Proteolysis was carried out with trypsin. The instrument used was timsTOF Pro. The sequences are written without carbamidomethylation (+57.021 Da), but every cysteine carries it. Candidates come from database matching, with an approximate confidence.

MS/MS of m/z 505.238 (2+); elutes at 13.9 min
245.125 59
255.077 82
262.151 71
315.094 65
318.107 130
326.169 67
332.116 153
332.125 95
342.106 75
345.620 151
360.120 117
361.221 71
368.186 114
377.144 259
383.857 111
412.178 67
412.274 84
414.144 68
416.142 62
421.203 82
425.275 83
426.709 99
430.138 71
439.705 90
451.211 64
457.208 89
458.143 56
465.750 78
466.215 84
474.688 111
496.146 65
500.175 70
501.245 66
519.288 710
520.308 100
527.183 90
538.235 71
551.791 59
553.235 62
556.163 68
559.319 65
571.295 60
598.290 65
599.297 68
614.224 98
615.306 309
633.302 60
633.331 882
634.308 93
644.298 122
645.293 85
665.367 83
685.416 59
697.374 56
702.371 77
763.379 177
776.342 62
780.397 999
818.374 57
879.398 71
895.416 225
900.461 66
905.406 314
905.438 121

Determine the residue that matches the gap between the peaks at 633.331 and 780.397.
The step is 147.066; phenylalanine (F) has residue mass 147.068 and matches it.

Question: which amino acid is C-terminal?
R, that is, arginine.

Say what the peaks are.
y2 at 262.151, y3 at 361.221, y5 at 519.288, y6 at 633.331, y7 at 780.397, b3 at 377.144, y2-NH3 at 245.125, y7-NH3 at 763.379, y8-NH3^2 at 439.705, b3-NH3 at 360.120

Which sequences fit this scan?
NDFNGTVSR
ID confidence: high, 99%